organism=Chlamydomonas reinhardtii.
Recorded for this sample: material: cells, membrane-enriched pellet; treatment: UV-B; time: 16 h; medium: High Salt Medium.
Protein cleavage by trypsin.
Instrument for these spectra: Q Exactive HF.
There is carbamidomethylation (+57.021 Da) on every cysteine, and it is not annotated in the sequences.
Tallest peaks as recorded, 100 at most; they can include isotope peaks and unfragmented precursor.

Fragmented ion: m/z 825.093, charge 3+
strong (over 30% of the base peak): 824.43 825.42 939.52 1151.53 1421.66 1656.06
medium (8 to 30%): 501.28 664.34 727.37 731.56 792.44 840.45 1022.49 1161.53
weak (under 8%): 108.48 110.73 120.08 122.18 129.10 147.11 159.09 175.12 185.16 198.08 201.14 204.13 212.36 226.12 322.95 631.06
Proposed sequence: RVPGSTELVIGNVEDDKYPTQR (90%)
PTMs: none
Molecular formula: C106H173N31O37
Calculated mass: 2472.2609 Da
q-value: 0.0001
Protein match: Galactokinase (CHLRE_17g732300v5, A0A2K3CR25)
Protein positions: 90-111
Neutral mass: 2472.257 Da
Annotated peaks: b9 at 939.52 | y12 at 1421.66 | y9 at 1151.53 | b7 at 727.37 | b8 at 840.45 | y8 at 1022.49 | y4 at 501.28 | y6 at 792.44 | y5 at 664.34 | y1 at 175.12